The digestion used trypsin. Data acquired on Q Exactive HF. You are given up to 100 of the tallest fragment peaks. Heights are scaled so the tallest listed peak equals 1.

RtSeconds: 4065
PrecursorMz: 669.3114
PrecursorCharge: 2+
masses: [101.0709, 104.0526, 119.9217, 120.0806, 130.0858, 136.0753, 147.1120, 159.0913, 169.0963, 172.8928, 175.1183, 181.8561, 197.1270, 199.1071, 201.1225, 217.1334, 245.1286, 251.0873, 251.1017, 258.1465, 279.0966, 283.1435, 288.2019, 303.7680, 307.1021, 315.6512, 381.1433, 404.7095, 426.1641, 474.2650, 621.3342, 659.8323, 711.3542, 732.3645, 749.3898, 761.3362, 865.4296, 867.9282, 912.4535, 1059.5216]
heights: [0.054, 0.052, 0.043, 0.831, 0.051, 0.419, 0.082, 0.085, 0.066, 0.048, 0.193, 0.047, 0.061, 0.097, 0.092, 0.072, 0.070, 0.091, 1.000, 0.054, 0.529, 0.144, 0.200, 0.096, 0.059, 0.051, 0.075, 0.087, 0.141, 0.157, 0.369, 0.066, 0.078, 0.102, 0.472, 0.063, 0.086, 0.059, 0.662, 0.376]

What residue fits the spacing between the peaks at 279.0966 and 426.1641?
Delta = 147.0675; match: phenylalanine (F) (residue mass 147.0684).

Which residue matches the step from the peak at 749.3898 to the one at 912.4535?
The gap equals 163.0637 and corresponds to tyrosine (Y), which has a residue mass of 163.0633.

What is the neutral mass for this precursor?
Taking the proton mass 1.00728 off the m/z and then multiplying by 2 gives 1336.608 Da.

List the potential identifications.
- DYFYQFGELR (prob. 99%)

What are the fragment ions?
ion	m/z
immonium Q	101.0709
immonium F	120.0806
immonium Y	136.0753
y1	175.1183
a2	251.1017
b2	279.0966
y2	288.2019
b3	426.1641
y4	474.2650
y5	621.3342
y6-17	732.3645
y6	749.3898
y7	912.4535
y8	1059.5216